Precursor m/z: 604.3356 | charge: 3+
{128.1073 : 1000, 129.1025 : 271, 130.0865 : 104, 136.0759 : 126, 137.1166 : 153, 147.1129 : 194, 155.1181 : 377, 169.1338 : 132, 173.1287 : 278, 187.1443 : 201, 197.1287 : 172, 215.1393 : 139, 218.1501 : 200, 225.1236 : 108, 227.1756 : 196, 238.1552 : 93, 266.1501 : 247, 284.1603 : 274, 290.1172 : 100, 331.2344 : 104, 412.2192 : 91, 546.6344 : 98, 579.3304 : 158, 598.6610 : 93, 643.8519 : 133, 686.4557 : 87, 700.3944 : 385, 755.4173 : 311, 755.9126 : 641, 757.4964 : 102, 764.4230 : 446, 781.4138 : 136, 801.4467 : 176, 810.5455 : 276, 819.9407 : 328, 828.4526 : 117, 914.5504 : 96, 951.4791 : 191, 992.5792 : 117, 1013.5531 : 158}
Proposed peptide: (ac)-LQQLEDKLNNELLAK
Match confidence: moderate
Precursor neutral mass: 1809.985 Da
Fragment matches: {"y1": 147.11, "y2": 218.15, "y3": 331.23, "y7": 801.45, "y10++": 579.33, "y11++": 643.85, "y12++": 700.39, "y13++": 764.42, "y14++": 828.45, "b2": 284.16, "b3": 412.22, "y1-H2O": 129.10, "y1-NH3": 130.09, "y13-H2O++": 755.42, "y13-NH3++": 755.91, "y14-NH3++": 819.94, "b2-H2O": 266.15, "a1": 128.11, "precursor-NH3+++": 598.66, "int LL": 227.18}

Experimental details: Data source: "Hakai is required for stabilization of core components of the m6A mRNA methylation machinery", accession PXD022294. Biological source: Drosophila melanogaster. Sample details: strain: S2R+; material: cells; silac mix: Hakai knockdown (heavy) vs lacZ control knockdown (light), forward. Peptides were produced with trypsin as the protease. Spectra were acquired by HCD fragmentation; the instrument was Q Exactive Plus.